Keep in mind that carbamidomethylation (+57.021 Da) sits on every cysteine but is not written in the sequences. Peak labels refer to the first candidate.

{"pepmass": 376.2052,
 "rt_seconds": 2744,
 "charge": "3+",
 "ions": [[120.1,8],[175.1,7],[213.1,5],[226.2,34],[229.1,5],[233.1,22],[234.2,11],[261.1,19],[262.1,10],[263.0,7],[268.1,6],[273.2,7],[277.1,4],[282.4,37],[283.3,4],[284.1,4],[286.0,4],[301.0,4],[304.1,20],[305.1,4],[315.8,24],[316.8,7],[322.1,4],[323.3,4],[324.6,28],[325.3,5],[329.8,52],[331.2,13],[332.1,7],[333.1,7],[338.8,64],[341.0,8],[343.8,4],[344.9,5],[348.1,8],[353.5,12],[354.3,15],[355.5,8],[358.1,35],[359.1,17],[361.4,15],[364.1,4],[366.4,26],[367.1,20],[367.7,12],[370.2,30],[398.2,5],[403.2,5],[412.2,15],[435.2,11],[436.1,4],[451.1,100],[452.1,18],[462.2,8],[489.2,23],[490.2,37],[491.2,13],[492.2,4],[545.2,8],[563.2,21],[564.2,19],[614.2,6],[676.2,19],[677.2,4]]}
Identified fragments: 175.1 is y1; 304.1 is y2; 451.1 is y3; 226.2 is y3++; 333.1 is y5++; 462.2 is b5; 563.2 is b6; 282.4 is b6++; 676.2 is b7; 338.8 is b7++; 412.2 is b8++; 329.8 is b7-H2O++; 370.2 is precursor-H2O+++; 120.1 is immonium F; 452.1 is y3 13C; 677.2 is b7 13C
Interpretation: AGHPVTLFER
Confidence: 99%
Calculated monoisotopic mass: 1125.5931 Da
Precursor error: +0.6 ppm
Intensity explained: 46%
Cleavages seen: 5 of 9
Source protein: Putative oxidoreductase YgfK (ygfK, Q8XD75)
Neutral mass: 1125.594 Da
Order taken from the database: A1-V5

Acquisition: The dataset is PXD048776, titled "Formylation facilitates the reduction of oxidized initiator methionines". The analysed material came from Escherichia coli. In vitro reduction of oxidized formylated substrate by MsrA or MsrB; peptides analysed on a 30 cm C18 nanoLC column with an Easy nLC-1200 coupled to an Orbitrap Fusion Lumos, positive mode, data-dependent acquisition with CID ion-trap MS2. Sample conditions: method: C18 nanoLC, Orbitrap Fusion Lumos, positive mode, DDA CID. Digestion enzyme: trypsin. The technique used to fragment the peptides was CID. Fragment masses are of low resolution, good to about 0.5 m/z.